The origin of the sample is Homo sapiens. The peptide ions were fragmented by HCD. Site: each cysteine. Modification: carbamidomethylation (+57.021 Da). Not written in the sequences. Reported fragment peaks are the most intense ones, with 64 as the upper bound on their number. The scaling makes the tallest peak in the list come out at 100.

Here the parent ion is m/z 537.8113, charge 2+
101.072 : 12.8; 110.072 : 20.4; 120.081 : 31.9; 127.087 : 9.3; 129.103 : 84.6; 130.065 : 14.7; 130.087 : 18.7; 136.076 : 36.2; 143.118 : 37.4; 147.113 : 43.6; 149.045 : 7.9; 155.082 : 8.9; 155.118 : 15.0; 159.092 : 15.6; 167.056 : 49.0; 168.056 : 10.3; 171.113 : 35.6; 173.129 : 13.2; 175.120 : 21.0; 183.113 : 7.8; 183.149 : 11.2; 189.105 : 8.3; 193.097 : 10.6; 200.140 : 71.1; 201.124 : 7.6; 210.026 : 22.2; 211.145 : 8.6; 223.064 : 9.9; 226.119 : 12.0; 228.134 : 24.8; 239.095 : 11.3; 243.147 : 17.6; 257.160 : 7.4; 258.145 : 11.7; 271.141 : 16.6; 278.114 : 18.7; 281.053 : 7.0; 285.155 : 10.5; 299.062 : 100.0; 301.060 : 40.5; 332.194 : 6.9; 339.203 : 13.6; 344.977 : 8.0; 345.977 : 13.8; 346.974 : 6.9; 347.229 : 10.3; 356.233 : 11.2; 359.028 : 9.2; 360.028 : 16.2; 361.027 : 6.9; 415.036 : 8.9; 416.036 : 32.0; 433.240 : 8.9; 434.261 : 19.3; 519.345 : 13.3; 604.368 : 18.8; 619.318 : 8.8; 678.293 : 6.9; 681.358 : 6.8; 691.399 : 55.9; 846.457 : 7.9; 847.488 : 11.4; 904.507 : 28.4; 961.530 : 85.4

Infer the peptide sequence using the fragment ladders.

Precursor m/z 537.8113 at 2+ works out to 1073.608 Da neutral mass.

y-ion series, C-terminus onward, starting at 19.018 (water plus a proton):
y1 147.113: +128.095 = K
y3 347.229: +200.116 = a gap that may be L/I + S, or T + V (this step gives no order)
y4 434.261: +87.032 = S
y6 604.368: +170.107 = a gap that may be A + V, or G + L/I (this step gives no order)
y7 691.399: +87.031 = S
y? 847.488: +156.089 = a gap that may be R, or G + V (this step gives no order)
y? 904.507: +57.019 = G
y? 961.530: +57.023 = G
MH+ minus the last y ion: 113.09 = L/I

We read the b series from the N-terminus, starting from a proton (1.007):
b2 171.113: +170.106 = a gap that may be A + V, or G + L/I (this step gives no order)
b3 228.134: +57.021 = G
b4 285.155: +57.021 = G

The complement of y 691.399 lies 99.07 from b 285.155: V

What the steps support is LGGGVS[170.107 Da]S[200.116 Da]K; they leave the rest open. Any L could be I.

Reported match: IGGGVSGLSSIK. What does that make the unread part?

170.107: GL, 170.106 by calculation
200.116: SI, 200.116 by calculation
Whole peptide: calculated 1073.608 Da, measured 1073.608.

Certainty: very strong
Assigned peaks:
147.113: y1 +K
347.229: y3 +SI
434.261: y4 +S
604.368: y6 +GL
691.399: y7 +S
847.488: y9 +GV
904.507: y10 +G
961.530: y11 +G
171.113: b2 +IG
228.134: b3 +G
285.155: b4 +G
129.103: y1-H2O
130.087: y1-NH3
143.118: a2
200.140: a3
257.160: a4
258.145: internal SGL
271.141: internal GGGV